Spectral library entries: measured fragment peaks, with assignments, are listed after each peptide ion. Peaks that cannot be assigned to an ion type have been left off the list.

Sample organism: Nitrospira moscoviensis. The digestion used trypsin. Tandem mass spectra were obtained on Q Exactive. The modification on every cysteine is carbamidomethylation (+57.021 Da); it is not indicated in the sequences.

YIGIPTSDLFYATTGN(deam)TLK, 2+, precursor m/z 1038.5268
pk 143.117 11 [int IG-CO]
pk 147.112 5 [y(1)]
pk 171.112 7 [int IG]
pk 181.094 3 [int PT-H2O]
pk 199.107 7 [int PT]
pk 249.158 80 [a(2)]
pk 260.195 4 [y(2)]
pk 277.153 63 [b(2)]
pk 334.174 100 [b(3)]
pk 361.242 14 [y(3)]
pk 401.164 22 [int PTSD]
pk 476.269 6 [y(4)]
pk 514.249 7 [int PTSDL]
pk 533.289 9 [y(5)]
pk 634.337 11 [y(6)]
pk 661.315 7 [int PTSDLF]
pk 735.385 14 [y(7)]
pk 806.422 16 [y(8)]
pk 969.483 15 [y(9)]
pk 1116.549 10 [y(10)]
pk 1229.629 5 [y(11)]
pk 1431.680 7 [y(13)]
pk 1611.771 5 [y(15)-H2O]
pk 1629.796 25 [y(15)]
Estimated confidence: 99%